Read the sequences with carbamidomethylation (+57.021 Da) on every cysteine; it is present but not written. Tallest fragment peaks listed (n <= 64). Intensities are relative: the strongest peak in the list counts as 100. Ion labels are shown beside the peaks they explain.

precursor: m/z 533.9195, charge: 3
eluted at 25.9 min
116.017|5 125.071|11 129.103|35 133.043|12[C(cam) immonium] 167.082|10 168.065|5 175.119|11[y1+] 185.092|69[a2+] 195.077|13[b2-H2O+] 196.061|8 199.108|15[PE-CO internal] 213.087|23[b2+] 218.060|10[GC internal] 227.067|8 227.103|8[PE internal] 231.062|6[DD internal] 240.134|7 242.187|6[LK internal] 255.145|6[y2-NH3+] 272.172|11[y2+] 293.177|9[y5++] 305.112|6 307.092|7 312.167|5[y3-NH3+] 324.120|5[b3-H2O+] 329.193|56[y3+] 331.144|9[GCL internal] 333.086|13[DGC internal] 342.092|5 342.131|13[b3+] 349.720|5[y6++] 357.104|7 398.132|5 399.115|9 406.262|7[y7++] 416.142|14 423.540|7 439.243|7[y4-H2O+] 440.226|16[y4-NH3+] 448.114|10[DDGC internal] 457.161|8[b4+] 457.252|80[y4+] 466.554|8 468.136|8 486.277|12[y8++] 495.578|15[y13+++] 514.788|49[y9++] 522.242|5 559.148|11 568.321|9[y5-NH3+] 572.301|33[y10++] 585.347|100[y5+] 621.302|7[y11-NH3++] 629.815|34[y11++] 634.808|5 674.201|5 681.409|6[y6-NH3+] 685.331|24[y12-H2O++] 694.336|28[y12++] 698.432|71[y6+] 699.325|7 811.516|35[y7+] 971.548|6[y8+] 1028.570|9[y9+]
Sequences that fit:
1. DPEDDGCLLKQGPR (confident, 99%)
PTMs: only the fixed ones | Chemical formula: C65H106N20O25S | Precursor mass error: +0.5 ppm | Share of listed intensity explained: 82% | Precursor neutral mass: 1598.737 Da | Order taken from the database: none

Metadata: Experimental condition: run type: standard. The experiment used HCD for fragmentation. The sample consists of synthetic peptides.